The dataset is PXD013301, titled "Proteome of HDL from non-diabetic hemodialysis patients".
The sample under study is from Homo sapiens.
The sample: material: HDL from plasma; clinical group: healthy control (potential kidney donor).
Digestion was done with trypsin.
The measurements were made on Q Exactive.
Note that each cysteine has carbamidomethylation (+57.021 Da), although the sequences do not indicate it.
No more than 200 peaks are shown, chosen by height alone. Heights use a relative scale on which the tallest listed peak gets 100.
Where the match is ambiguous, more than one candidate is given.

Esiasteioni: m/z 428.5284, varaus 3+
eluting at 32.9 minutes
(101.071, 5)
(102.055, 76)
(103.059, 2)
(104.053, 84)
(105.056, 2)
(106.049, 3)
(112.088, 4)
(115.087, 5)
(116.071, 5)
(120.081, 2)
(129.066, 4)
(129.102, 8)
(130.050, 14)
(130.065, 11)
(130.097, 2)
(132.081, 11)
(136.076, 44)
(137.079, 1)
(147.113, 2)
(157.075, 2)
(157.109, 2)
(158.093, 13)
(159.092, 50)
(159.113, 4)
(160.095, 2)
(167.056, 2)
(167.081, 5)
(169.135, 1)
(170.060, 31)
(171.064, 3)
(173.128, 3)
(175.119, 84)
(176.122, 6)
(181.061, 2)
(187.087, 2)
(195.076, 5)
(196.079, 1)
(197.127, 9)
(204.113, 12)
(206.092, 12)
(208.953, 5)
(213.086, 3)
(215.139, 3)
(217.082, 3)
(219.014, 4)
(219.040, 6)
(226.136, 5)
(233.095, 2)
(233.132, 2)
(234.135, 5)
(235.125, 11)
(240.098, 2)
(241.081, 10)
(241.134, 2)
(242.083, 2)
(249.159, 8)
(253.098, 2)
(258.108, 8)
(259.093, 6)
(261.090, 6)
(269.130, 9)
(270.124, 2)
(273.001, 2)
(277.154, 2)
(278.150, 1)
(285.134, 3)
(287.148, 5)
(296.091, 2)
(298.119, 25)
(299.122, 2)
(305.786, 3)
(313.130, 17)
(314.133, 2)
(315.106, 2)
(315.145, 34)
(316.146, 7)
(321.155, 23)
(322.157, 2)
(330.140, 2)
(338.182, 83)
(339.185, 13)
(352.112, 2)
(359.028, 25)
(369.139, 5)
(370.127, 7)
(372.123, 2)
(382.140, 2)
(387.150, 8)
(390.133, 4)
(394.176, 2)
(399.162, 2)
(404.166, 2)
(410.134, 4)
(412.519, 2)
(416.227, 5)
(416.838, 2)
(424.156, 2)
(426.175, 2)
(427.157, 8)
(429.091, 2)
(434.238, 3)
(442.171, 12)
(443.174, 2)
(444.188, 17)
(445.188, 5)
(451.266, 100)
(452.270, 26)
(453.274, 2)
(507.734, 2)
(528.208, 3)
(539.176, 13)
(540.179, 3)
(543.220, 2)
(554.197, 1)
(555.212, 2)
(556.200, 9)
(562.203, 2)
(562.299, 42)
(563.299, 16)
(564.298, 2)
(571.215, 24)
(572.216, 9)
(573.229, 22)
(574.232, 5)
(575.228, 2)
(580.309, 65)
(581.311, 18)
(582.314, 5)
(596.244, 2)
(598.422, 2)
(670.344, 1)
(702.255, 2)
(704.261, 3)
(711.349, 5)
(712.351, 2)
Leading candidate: WQEEMELYR
Confidence: 0.99
Modifications: none
Molecular formula: C57H82N14O18S
Calculated mass: 1282.5652 Da
Backbone bonds with an ion: 7 of 8
Protein match: Apolipoprotein A-I (APOA1, P02647)
Position in protein: 132-140
Interpreted peaks:
101.071 → imm Q
102.055 → imm E
103.059 → imm E 13C
104.053 → imm M
105.056 → imm M 13C
112.088 → imm R-NH3
136.076 → imm Y
137.079 → imm Y 13C
157.109 → y1-H2O
158.093 → y1-NH3
159.092 → imm W
160.095 → imm W 13C
175.119 → y1
176.122 → y1 13C
226.136 → y3^2
233.095 → int EM-CO
240.098 → int QE-H2O
241.081 → int EE-H2O
242.083 → int EE-H2O 13C
249.159 → int LY-CO
258.108 → int QE
259.093 → int EE
261.090 → int EM
277.154 → int LY
287.148 → a2
298.119 → b2-NH3
299.122 → b2-NH3 13C
315.145 → b2
316.146 → b2 13C
321.155 → y2-NH3
322.157 → y2-NH3 13C
338.182 → y2
339.185 → y2 13C
369.139 → int QEE-H2O
372.123 → int EEM-H2O
387.150 → int QEE
390.133 → int EEM
426.175 → b3-H2O
434.238 → y3-NH3
444.188 → b3
445.188 → b3 13C
451.266 → y3
452.270 → y3 13C
453.274 → y3 13C2
556.200 → b4-NH3
562.299 → y4-H2O
563.299 → y4-H2O 13C
564.298 → y4-H2O 13C2
573.229 → b4
574.232 → b4 13C
580.309 → y4
581.311 → y4 13C
582.314 → y4 13C2
711.349 → y5
712.351 → y5 13C